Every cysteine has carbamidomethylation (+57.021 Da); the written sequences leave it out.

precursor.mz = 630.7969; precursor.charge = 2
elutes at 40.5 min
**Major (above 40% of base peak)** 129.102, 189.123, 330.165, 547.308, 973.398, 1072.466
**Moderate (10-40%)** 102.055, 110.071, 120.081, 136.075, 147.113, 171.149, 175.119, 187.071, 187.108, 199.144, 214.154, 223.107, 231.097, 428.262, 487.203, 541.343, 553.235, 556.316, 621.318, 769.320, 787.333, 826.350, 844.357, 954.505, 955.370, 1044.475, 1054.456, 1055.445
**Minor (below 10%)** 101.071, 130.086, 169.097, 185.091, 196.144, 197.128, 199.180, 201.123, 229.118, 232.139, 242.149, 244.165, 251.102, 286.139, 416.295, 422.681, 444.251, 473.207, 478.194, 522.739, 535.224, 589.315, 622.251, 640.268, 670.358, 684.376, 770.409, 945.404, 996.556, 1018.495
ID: ETGHQSFGEVVA 0.99
Modifications: none
Matched intensity: 52%
Bonds covered: 7 of 11
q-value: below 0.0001
From protein: Ubiquitin thioesterase OTU (100122756, A0A7M7TES3)
Protein's organism: Nasonia vitripennis
Neutral mass: 1259.579 Da
Stretches of unproven order: E1-T2, G3-Q5, V11-A12
Explained peaks: 973.40 (b9), 189.12 (y2), 1072.47 (b10), 487.20 (b9 2+), 120.08 (immonium F), 231.10 (b2), 102.06 (a1), 621.32 (y6), 110.07 (immonium H), 769.32 (b7-H2O), 187.07 (int(GE)), 1054.46 (b10-H2O), 844.36 (b8), 199.14 (int(VV)), 826.35 (b8-H2O), 171.15 (int(VV-CO)), 787.33 (b7), 1044.48 (a10), 553.24 (b5), 1055.45 (b10-NH3), 101.07 (immonium Q), 640.27 (b6), 478.19 (b9-H2O 2+), 201.12 (int(EV-CO)), 286.14 (int(GEV)), 535.22 (b5-H2O), 422.68 (b8 2+), 229.12 (int(EV)), 622.25 (b6-H2O), 945.40 (a9)

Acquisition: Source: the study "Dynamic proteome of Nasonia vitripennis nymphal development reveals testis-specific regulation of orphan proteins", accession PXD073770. The specimen is from Nasonia vitripennis. Digested with trypsin. Data were collected on Q Exactive HF.